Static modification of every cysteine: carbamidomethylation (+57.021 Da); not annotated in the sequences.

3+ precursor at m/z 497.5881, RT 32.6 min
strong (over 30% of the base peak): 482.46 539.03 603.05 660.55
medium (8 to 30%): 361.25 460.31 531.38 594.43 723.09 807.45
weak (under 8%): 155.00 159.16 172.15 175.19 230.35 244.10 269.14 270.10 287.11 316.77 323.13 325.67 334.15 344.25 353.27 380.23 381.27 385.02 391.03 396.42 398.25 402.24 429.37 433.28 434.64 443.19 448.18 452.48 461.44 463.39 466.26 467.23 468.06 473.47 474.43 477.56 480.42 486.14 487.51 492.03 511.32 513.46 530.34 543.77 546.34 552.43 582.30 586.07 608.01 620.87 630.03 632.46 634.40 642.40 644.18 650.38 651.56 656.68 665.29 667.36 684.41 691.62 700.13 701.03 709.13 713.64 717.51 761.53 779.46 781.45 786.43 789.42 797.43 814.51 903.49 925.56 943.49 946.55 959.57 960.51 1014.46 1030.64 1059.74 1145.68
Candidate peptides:
  GNDQLRFEAVWR | 99%
Elemental formula: C66H99N21O19
Monoisotopic mass: 1489.7426 Da
Mass error: -0.1 ppm
Share of listed intensity explained: 66%
Neutral mass: 1489.742 Da
Order not fixed by the main ion series: G1-N2, F7-E8
Peak identities: 155.00 b2-NH3; 172.15 b2; 175.19 y1; 269.14 b3-H2O; 270.10 b3-NH3; 287.11 b3; 344.25 y2-NH3; 361.25 y2; 398.25 b4-NH3; 460.31 y3; 461.44 y3 iso1; 482.46 y7^2; 531.38 y4; 539.03 y8^2; 603.05 y9^2; 642.40 y5-H2O; 660.55 y10^2; 667.36 b6-NH3; 684.41 b6; 789.42 y6-H2O; 807.45 y6; 943.49 b8-NH3

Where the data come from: Sample conditions: run type: fraction series; organism: Candidatus Nanohaloarchaeum antarcticus with Halorubrum lacusprofundi (enrichment co-culture); material: cells (whole cell protein extract); extract: SDS-PAGE gel slice, in-gel trypsin digest; fraction: gel slice 52-95 kDa. Protease for the digest: trypsin. The instrument used was Orbitrap Fusion Lumos. Expect fragment mass errors of up to 0.5 m/z.